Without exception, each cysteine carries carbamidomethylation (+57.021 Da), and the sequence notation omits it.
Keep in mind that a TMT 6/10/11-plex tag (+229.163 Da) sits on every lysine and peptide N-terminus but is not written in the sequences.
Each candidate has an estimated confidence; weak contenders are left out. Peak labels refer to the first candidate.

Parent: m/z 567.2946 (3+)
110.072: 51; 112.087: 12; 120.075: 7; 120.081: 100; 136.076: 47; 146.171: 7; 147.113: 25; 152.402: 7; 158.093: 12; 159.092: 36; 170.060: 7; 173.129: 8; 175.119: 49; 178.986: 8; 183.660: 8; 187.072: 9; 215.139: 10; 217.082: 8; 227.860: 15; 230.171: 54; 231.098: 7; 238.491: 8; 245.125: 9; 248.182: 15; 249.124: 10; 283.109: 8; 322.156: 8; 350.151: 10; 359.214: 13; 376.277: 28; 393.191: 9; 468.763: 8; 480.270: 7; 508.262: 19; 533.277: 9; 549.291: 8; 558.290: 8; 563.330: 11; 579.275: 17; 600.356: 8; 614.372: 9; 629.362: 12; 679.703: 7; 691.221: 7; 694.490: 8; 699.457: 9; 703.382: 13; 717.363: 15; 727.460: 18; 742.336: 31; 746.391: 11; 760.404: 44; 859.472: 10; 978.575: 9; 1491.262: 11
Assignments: 175.119 -> y1 +R, 393.191 -> y3 +MS, 579.275 -> y4 +W, 742.336 -> y5 +Y, 359.214 -> b1 +E, 533.277 -> b3 +SS, 703.382 -> b5 +LG, 760.404 -> b6 +G, 859.472 -> b7 +V, 158.093 -> y1-17, 245.125 -> y2-17, 112.087 -> immonium R-17, 136.076 -> immonium Y, 159.092 -> immonium W, 230.171 -> whole tag
Peptide: ESSLGGVVYWMSR
Match probability: 99%
Modified residues: only the fixed ones
Monoisotopic mass: 1698.8602 Da
Intensity explained: 40%
Backbone bonds with an ion: 9 of 12
Species: Drosophila melanogaster

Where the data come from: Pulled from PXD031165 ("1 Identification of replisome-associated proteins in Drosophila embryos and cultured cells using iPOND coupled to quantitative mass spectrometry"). The sample was taken from Drosophila melanogaster. Recorded for this sample: extract: iPOND streptavidin pull-down of EdU-labelled nascent chromatin; multiplexed conditions: EdU pulse and thymidine chase replicates. The peptides result from digestion with trypsin. Precursor fragmentation: HCD.